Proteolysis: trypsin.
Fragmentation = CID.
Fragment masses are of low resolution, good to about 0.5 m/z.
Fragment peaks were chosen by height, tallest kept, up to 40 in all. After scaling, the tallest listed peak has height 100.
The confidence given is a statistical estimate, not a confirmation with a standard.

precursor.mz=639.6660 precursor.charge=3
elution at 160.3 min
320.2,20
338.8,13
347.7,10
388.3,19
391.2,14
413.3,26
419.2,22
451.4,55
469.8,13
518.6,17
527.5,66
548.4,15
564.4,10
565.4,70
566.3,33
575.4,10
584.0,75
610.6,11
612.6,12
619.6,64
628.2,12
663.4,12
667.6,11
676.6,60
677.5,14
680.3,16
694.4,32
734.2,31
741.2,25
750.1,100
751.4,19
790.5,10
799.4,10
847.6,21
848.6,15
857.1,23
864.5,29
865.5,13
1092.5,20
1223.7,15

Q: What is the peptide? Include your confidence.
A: GFDVFNALDLMENK(+304.21), confident

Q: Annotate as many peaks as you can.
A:
750.1 → y10++
584.0 → y7++
565.4 → y2
527.5 → y6++
619.6 → y8++
676.6 → y9++
451.4 → y1
694.4 → y3
734.2 → b13++
864.5 → b8
413.3 → y4++
857.1 → y12++
419.2 → b4
320.2 → b3
1092.5 → b10
751.4 → b7
680.3 → b6
548.4 → y2-NH3
1223.7 → b11
391.2 → a4
865.5 → b8 isotope
469.8 → y5++
612.6 → b11++
663.4 → b6-NH3
790.5 → y11-H2O++
347.7 → y3++
799.4 → y11++

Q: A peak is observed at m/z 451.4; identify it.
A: The ion y1 gives the peak at m/z 451.4; it corresponds to the last residue (K), charge 1+.

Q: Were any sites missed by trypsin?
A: None present.

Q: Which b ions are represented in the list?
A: b3, b4, b6, b7, b8, b10, b11 and b13.